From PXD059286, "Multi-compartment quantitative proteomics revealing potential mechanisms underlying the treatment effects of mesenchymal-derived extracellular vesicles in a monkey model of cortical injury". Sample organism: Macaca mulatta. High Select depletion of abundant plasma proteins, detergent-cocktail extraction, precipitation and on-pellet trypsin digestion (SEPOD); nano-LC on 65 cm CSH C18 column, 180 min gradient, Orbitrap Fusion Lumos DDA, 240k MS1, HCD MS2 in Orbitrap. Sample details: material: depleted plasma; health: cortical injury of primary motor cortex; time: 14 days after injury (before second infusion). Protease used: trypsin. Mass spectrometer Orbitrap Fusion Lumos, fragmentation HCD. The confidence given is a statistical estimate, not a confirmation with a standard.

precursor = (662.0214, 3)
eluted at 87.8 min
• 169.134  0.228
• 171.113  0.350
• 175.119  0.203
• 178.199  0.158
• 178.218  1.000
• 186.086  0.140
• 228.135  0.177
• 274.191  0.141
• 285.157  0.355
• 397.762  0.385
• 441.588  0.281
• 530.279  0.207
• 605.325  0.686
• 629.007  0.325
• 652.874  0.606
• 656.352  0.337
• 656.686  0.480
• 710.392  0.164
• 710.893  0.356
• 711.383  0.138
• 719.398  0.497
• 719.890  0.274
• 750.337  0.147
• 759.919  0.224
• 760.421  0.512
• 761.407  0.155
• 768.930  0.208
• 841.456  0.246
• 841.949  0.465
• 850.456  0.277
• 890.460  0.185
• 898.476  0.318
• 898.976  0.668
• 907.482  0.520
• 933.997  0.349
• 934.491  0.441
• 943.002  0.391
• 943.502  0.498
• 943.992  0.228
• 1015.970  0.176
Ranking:
  VANYVDWINDRIRPPR (fairly high, 90%)
Modifications: none; Molecular formula: C89H138N28O24; Error: -0.8 ppm; Matched intensity: 73%; Bonds covered: 7 of 15; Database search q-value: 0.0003
Fragment ions:
  175.119 y1
  397.762 y6^2
  719.398 y11^2
  768.930 y12^2
  850.456 y13^2
  907.482 y14^2
  605.325 y14^3
  943.002 y15^2
  629.007 y15^3
  171.113 b2
  285.157 b3
  652.874 y10-18^2
  710.392 y11-18^2
  759.919 y12-18^2
  760.421 y12-17^2
  841.456 y13-18^2
  841.949 y13-17^2
  898.476 y14-18^2
  898.976 y14-17^2
  933.997 y15-18^2
  934.491 y15-17^2
  656.352 parent-17^3
  186.086 internal AN
  228.135 internal IN
  656.686 parent-17^3+i
  943.502 y15^2+i